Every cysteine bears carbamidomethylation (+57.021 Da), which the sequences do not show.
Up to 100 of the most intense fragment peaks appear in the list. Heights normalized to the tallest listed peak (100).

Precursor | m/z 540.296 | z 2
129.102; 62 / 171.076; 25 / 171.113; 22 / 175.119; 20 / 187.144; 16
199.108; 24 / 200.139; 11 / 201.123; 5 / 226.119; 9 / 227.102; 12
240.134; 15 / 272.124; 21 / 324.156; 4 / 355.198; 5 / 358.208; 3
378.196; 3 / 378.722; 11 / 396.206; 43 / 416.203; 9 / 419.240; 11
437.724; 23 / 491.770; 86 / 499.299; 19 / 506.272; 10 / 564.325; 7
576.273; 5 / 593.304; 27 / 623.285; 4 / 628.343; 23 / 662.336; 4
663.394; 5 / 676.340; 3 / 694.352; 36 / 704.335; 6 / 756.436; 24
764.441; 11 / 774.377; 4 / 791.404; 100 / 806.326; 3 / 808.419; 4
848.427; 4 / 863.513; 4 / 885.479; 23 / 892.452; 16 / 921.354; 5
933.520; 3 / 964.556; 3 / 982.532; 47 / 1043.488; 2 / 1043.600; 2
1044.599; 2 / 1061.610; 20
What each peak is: y9(2+) 491.770; y9 982.532; int PE-CO 199.108; y7 756.436; y6 628.343; y8 885.479; int GL 171.113; y1 175.119; y5 499.299; int PE 227.102; y7(2+) 378.722; int PEK 355.198; b8 808.419; b3 324.156
Peptide candidates:
  PPEKEGGLPR (confidence 0.99)
Modifications: none; Monoisotopic mass: 1078.5771 Da; Backbone bonds with an ion: 7 of 9; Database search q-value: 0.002; Measured neutral mass: 1078.577 Da; Cleavage: one end was not made by the enzyme

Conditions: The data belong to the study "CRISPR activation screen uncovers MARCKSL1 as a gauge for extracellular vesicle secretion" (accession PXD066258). Material from Homo sapiens was analysed. Protease used: trypsin. The fragmentation method was HCD.